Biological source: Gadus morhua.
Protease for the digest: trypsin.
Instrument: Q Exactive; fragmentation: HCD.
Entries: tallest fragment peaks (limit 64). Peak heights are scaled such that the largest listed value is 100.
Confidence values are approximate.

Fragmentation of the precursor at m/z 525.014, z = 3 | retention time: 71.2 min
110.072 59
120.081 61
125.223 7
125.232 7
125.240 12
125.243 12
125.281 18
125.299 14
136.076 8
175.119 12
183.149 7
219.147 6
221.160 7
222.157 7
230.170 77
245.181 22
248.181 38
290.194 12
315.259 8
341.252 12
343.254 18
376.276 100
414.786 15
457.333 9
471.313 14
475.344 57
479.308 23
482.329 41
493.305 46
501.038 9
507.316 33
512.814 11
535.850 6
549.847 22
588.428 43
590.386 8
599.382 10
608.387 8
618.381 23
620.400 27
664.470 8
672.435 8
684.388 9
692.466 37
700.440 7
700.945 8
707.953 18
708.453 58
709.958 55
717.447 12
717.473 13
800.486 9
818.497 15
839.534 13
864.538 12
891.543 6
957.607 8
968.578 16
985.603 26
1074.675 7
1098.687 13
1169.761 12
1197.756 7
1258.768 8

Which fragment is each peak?
376.276: y1 | 230.170: whole tag | 120.081: imm F | 475.344: y2 | 493.305: b6 2+ | 588.428: y3 | 482.329: b2-NH3 | 692.466: b4-NH3 | 985.603: b6 | 549.847: b7 2+ | 343.254: b1 | 968.578: b6-NH3 | 717.473: y4 | 839.534: b5-NH3 | 1098.687: b7 | 1169.761: a8 | 864.538: y5 | 290.194: b3-NH3 2+ | 599.382: b8 2+ | 457.333: y2-H2O | 315.259: a1 | 957.607: a6 | 700.440: y4-NH3 | 1074.675: y7 | 1197.756: b8

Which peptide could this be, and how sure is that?
(+229.16)-LRPLFELVK(+229.16) - very strong, 99%
Probably co-isolated: (+229.16)-IAGFVTHLMK(+229.16)/3 at m/z 525.65, with 471.313: b3 | 507.316: y2 | 618.381: b4 | 620.400: y3 | 717.447: b5 | 818.497: b6